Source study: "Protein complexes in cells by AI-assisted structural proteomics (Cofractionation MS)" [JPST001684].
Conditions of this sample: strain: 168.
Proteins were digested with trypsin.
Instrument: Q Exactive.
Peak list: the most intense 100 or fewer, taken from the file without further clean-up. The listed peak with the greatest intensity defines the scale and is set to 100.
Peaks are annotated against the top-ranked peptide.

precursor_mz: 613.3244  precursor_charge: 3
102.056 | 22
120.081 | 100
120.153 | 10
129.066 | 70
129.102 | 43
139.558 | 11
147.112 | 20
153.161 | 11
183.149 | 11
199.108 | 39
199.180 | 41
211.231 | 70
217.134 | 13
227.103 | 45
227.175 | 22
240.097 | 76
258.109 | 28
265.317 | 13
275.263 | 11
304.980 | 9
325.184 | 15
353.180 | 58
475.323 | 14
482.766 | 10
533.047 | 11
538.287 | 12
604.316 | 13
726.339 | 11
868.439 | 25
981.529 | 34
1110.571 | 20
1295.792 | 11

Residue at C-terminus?
K, lysine.

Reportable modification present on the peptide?
No modification to report.

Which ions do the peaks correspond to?
147.11 y1
475.32 y4
868.44 y7
981.53 y8
1110.57 y9
604.32 y10(2+)
258.11 b2
129.10 y1-H2O
240.10 b2-H2O
353.18 b3-H2O
102.06 a1
199.11 internal-PE-CO
199.18 internal-LI-CO
227.10 internal-PE
227.18 internal-LI
120.08 imm. F

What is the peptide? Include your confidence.
1) EQLIFPEIDYDKVTK [99%]

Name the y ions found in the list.
y1, y4, y7, y8, y9 and y10.